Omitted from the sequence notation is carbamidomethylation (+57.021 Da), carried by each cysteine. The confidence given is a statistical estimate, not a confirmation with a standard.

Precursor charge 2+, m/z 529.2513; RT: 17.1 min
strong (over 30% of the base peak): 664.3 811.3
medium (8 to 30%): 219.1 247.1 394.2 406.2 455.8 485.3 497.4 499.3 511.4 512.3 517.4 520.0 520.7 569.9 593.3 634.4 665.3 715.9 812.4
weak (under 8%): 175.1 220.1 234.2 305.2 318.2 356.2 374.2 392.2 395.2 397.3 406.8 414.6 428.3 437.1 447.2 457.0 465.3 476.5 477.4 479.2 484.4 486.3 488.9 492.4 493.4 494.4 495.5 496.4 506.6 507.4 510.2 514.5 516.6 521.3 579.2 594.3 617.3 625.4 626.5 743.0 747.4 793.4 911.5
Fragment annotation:
  234.2 y2
  305.2 y3
  392.2 y4
  479.2 y5
  593.3 y6
  664.3 y7
  811.3 y8
  406.2 y8^2+
  455.8 y9^2+
  247.1 b2
  394.2 b3
  465.3 b4
  579.2 b5
  911.5 b9
  374.2 y4-H2O
  793.4 y8-H2O
  447.2 b4-H2O
  219.1 a2
  437.1 a4
  395.2 b3 iso1
  594.3 y6 iso1
  665.3 y7 iso1
  812.4 y8 iso1
Possible peptides:
* FVM[Oxidation]ANSSASK: 99%
Modified residues: oxidation on M3 | Formula: C44H72N12O16S | Measured neutral mass: 1056.488 Da

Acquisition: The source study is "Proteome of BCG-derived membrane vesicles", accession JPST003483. The sample was obtained from Mycobacterium tuberculosis variant bovis BCG. Conditions of this sample: strain: BCG; material: membrane vesicles; extract: SDS-PAGE in-gel tryptic digest. Digestion: trypsin. MS instrument: LTQ Orbitrap Velos Pro. MS2 resolution: low (0.5 m/z tolerance).